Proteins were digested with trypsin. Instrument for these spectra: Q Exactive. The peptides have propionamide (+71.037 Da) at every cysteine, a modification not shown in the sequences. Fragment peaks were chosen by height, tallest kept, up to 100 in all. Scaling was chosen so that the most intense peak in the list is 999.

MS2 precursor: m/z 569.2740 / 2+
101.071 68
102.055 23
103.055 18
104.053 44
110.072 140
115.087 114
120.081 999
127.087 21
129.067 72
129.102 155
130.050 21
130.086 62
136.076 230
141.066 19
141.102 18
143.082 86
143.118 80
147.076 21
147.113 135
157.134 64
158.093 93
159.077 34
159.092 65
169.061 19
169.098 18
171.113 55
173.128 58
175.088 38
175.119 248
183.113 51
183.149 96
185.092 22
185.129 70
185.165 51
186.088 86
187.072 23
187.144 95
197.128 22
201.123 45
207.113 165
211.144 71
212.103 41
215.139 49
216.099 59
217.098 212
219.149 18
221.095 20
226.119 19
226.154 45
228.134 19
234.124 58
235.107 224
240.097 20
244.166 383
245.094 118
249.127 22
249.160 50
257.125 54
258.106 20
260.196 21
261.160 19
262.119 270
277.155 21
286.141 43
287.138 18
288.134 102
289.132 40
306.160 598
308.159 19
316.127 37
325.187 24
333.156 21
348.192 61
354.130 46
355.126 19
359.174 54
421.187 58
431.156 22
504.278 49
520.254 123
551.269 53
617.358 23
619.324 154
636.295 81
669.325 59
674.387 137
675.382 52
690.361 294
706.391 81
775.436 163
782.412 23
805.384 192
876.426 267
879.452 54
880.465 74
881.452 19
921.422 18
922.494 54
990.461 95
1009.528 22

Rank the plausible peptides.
{"FNADAVVDMR": "99%"}

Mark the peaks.
175.119 y1
306.160 y2
421.187 y3
520.254 y4
619.324 y5
690.361 y6
805.384 y7
876.426 y8
990.461 y9
262.119 b2
333.156 b3
158.093 y1-NH3
289.132 y2-NH3
245.094 b2-NH3
316.127 b3-NH3
431.156 b4-NH3
234.124 a2
143.118 int AV-CO
159.077 int AD-CO
171.113 int AV
186.088 int NA
187.072 int AD
258.106 int ADA
286.141 int DAV
104.053 immonium M
120.081 immonium F

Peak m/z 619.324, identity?
m/z 619.324 corresponds to y5, i.e. the last 5 residues (VVDMR), charge 1+.

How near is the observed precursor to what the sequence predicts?
Since the calculated m/z is 569.2715, the error works out to +4.4 ppm.

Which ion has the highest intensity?
m/z: 120.081 | Ion: immonium F | Description: the immonium ion of phenylalanine